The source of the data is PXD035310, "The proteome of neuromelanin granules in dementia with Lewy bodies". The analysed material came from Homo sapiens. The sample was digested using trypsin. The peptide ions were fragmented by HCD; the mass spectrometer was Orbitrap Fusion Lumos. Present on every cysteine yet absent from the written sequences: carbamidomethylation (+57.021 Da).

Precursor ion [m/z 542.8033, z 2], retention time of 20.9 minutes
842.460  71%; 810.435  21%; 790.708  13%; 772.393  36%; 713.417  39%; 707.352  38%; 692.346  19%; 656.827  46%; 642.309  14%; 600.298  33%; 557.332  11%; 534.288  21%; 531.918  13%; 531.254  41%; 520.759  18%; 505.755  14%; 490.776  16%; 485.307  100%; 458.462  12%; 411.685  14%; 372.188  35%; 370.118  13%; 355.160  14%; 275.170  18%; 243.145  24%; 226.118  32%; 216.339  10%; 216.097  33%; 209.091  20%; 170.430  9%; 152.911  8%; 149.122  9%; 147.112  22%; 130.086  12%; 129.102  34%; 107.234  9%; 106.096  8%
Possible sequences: {"NKELDPIQK": "very strong"}
Modified residues: none
Elemental formula: C47H81N13O16
Error: -0.3 ppm
Explained intensity: 53%
Backbone bonds with an ion: 5 of 8
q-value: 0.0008
Protein match: ATP synthase peripheral stalk subunit F6, mitochondrial (ATP5PF, P18859)
Position in protein: 33-41
Protein's organism: Homo sapiens
Measured neutral mass: 1083.592 Da
Cleavage: one end was not made by the enzyme
Order not fixed by the main ion series: N1-K2, L4-D5, P6-I7
Fragment annotation:
m/z 129.102: y1-18
m/z 130.086: y1-17
m/z 147.112: y1
m/z 226.118: b2-17
m/z 243.145: b2
m/z 275.170: y2
m/z 355.160: b3-17
m/z 372.188: b3
m/z 485.307: y4
m/z 534.288: prec-17^2
m/z 600.298: b5
m/z 713.417: y6
m/z 810.435: b7
m/z 842.460: y7